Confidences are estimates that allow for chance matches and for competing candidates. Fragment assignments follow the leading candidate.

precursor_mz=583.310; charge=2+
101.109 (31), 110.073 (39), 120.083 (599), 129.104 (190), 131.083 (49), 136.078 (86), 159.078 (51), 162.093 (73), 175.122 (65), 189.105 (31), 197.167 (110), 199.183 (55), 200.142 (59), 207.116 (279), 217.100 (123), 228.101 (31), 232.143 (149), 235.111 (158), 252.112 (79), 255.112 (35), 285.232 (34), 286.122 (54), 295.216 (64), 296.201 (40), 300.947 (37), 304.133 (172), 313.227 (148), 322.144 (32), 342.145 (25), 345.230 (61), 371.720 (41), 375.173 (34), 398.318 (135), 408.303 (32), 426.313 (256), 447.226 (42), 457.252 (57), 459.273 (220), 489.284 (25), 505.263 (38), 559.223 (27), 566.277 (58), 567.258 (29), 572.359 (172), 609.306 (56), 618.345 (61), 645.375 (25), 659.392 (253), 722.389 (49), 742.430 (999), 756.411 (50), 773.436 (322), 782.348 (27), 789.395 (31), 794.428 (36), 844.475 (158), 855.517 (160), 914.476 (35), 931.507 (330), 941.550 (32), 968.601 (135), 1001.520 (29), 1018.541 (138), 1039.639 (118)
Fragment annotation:
175.122 → y(1) +R
232.143 → y(2) +G
345.230 → y(3) +I
459.273 → y(4) +N
572.359 → y(5) +I
659.392 → y(6) +S
773.436 → y(7) +N
844.475 → y(8) +A
931.507 → y(9) +S
1018.541 → y(10) +S
235.111 → b(2) +FS
322.144 → b(3) +S
756.411 → y(7)-NH3
914.476 → y(9)-NH3
457.252 → y(9)-H2O++
1001.520 → y(10)-NH3
217.100 → b(2)-H2O
304.133 → b(3)-H2O
375.173 → b(4)-H2O
207.116 → a(2)
131.083 → int. SA-CO
159.078 → int. SA
120.083 → Imm-F
Best candidate: FSSANSINIGR (high)
Modifications: none
Chemical formula: C49H80N16O17
Calculated monoisotopic mass: 1164.5887 Da
Cleavages seen: 10 of 10
Precursor neutral mass: 1164.605 Da
Order taken from the database: none

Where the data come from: Sample conditions: material: bacterial cells; medium: meat simulation medium; time: exponential growth phase. For digestion, trypsin was used. The fragmentation method was HCD, and the measurements were made on Q Exactive HF-X.